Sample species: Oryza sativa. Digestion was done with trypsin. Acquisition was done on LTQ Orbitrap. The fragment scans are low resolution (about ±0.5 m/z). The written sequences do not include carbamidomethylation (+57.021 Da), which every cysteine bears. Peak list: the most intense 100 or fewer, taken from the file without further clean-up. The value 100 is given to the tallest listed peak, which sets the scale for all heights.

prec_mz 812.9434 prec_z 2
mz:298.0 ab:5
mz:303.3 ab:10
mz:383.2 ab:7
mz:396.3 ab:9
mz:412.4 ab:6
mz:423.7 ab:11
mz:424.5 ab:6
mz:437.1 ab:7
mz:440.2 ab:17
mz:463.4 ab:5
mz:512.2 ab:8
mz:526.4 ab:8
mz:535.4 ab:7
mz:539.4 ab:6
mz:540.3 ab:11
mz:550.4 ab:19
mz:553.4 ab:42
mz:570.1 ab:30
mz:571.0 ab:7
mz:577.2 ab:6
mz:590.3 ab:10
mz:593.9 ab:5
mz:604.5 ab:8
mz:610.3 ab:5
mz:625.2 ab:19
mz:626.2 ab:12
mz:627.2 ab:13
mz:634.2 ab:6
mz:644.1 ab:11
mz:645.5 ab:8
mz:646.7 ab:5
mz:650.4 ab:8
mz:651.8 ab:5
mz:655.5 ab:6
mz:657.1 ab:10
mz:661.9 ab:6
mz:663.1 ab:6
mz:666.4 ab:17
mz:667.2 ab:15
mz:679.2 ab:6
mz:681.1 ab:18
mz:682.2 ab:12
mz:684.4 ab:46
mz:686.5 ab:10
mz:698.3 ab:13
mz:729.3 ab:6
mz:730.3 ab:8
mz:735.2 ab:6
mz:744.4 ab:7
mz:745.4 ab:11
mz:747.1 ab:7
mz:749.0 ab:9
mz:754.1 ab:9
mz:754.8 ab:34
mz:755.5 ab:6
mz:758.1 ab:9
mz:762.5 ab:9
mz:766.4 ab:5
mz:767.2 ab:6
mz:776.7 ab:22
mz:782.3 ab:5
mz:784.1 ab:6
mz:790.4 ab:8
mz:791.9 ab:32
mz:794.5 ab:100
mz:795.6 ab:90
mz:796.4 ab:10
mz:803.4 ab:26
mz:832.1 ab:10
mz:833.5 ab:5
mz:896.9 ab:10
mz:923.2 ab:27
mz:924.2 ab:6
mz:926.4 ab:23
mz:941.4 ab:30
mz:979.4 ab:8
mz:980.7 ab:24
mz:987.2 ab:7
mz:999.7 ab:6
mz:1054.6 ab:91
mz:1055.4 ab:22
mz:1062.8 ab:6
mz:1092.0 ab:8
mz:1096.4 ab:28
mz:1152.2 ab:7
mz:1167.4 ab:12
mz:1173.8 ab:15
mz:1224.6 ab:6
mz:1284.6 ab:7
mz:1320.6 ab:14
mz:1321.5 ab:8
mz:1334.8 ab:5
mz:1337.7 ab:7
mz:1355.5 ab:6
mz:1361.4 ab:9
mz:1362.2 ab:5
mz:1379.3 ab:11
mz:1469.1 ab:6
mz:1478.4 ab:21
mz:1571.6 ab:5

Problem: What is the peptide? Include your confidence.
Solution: GTEGLIQIENPNLVK
Certainty: confident, 99%
Other contenders: none close

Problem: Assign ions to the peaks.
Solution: 794.5 [b8-H2O], 1054.6 [y9], 684.4 [y6], 553.4 [b6-H2O or y5-NH3], 941.4 [b9], 570.1 [y5], 923.2 [b9-H2O], 926.4 [y8], 681.1 [b7-H2O], 440.2 [b5-H2O], 1320.6 [y12-NH3], 1167.4 [y10], 1321.5 [y12-NH3+i], 1337.7 [y12]

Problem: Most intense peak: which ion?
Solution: m/z 794.5, ion b8-H2O, the first 8 residues (GTEGLIQI), charge 1+ after loss of water.

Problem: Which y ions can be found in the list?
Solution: y5, y6, y8, y9, y10 and y12.

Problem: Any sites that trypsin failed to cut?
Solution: The peptide contains none.

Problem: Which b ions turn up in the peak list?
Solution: b9.